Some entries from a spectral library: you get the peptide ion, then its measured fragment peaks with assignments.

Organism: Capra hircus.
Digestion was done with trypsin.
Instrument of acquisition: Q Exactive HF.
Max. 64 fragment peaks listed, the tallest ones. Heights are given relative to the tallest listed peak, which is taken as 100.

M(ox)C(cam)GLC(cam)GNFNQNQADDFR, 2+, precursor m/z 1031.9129
147.1124:1
153.0651:1
165.0691:21
175.1186:19 = y1
204.0863:2
210.0871:9
217.0641:3
218.0588:3 = internal C(cam)G
244.0747:5 = b2-CH4SO
256.0379:3
280.0780:5 = a2
301.0965:13 = b3-CH4SO
308.0728:48 = b2
322.1869:100 = y2
331.1432:8 = internal C(cam)GL
341.1277:6
365.0943:55 = b3
386.1485:3
414.1819:2 = b4-CH4SO
437.2140:29 = y3
450.1831:21 = a4
468.0300:1
478.1780:18 = b4
491.1769:2 = internal C(cam)GLC(cam)
495.2059:9
508.1022:2
520.9023:1
524.6693:1
552.2404:19 = y4
557.1847:2
623.2780:29 = y5
633.2618:2
638.2087:6 = b5
716.4270:6
734.3109:7 = y6-NH3
751.3347:17 = y6
768.2885:2
781.2905:2
809.2715:3 = b7
848.3522:2 = y7-NH3
865.3797:27 = y7
911.3276:2
956.3447:3 = b8
961.7543:2
975.4167:2
976.4175:6 = y8-NH3
983.8776:2
993.4334:18 = y8
1023.8965:6
1090.4489:2 = y9-NH3
1107.4800:33 = y9
1237.5321:2 = y10-NH3
1254.5465:20 = y10
1368.5875:11 = y11
1408.5914:7 = y12-NH3
1409.5903:8 = y12-NH3 M+1
1425.6134:31 = y12
1426.6118:32 = y12 M+1
1568.6206:8 = y13-NH3
1585.6410:34 = y13
1698.7289:5 = y14
1755.7390:13 = y15
Probability correct: 0.99